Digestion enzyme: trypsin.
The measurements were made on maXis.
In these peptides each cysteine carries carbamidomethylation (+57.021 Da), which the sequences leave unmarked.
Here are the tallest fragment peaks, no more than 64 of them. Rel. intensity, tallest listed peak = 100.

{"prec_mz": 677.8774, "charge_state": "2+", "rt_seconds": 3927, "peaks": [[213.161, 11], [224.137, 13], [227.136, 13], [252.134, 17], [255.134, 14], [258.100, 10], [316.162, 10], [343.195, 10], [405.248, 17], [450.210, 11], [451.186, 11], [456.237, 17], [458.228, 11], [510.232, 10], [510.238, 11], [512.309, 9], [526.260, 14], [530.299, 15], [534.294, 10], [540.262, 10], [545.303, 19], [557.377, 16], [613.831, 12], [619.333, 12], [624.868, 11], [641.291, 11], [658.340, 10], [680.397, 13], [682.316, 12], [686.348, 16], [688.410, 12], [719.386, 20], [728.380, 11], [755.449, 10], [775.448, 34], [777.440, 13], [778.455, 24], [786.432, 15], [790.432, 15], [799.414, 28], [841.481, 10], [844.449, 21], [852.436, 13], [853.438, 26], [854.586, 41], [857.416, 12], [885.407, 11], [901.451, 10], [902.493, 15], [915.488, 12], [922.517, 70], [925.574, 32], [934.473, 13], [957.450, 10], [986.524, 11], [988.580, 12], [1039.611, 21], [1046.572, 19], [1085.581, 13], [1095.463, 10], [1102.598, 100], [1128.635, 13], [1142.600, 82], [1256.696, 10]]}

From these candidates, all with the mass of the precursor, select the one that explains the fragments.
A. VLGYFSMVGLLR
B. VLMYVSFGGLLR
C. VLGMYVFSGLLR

A

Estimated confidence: very high, 99%
Ions assigned: b2+ 213.161 | y9-H2O++ 534.294 | y5+ 557.377 | y6+ 688.410 | y7+ 775.448 | y8+ 922.517 | y9+ 1085.581 | y10+ 1142.600